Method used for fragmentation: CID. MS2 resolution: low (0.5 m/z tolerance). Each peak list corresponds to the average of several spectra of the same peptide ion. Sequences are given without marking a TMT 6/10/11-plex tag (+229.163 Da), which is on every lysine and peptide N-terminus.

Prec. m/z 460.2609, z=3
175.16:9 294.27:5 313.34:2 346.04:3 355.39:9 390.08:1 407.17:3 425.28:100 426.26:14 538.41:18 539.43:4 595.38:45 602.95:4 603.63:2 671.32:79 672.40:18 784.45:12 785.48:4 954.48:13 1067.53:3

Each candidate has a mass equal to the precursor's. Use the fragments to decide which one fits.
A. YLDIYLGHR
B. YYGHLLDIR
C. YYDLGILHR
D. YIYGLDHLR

C
Count of matched b and y ions: 3 for A, 2 for B, 9 for C and 5 for D.

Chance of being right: 0.99
Fragment annotation: y(1) +R (175.16), y(3) +LH (425.28), y(4) +I (538.41), y(5) +G (595.38), b(3) +YYD (671.32), b(4) +L (784.45), b(6) +GI (954.48), b(7) +L (1067.53), b(8)++ +H (602.95), y(2)-H2O (294.27), y(3)-H2O (407.17), y(3) iso1 (426.26), y(4) iso1 (539.43), b(3) iso1 (672.40), b(4) iso1 (785.48)